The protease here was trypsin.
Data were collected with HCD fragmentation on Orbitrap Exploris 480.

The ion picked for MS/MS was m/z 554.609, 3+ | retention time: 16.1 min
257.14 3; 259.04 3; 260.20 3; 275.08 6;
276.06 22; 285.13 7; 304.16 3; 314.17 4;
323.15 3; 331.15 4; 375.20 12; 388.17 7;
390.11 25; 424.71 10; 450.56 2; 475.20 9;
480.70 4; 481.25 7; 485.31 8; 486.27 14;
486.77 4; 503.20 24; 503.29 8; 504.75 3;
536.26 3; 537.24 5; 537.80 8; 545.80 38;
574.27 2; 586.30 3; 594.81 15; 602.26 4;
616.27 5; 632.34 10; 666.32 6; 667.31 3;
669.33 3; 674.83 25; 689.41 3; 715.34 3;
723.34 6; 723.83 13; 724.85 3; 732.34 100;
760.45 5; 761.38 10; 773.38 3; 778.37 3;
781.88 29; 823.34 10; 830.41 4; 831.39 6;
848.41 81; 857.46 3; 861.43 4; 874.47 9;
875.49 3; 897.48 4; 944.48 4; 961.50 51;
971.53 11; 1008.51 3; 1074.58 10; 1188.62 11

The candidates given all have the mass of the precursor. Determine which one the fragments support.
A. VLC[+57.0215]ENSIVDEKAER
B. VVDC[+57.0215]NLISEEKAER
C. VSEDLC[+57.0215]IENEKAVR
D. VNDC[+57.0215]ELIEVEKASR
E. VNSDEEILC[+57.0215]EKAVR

It's B: VVDC[+57.0215]NLISEEKAER.

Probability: 99%
Matched peaks: 304.16 is y2 | 375.20 is y3 | 503.29 is y4 | 632.34 is y5 | 761.38 is y6 | 848.41 is y7 | 424.71 is y7(2+) | 961.50 is y8 | 481.25 is y8(2+) | 1074.58 is y9 | 537.80 is y9(2+) | 1188.62 is y10 | 594.81 is y10(2+) | 674.83 is y11(2+) | 732.34 is y12(2+) | 781.88 is y13(2+) | 314.17 is b3 | 486.27 is y4-NH3 | 830.41 is y7-H2O | 831.39 is y7-NH3 | 944.48 is y8-NH3 | 586.30 is y10-NH3(2+) | 666.32 is y11-NH3(2+) | 723.34 is y12-H2O(2+) | 723.83 is y12-NH3(2+) | 275.08 is internal C[+57.0215]N | 276.06 is internal DC[+57.0215] | 388.17 is internal C[+57.0215]NL | 390.11 is internal DC[+57.0215]N | 503.20 is internal DC[+57.0215]NL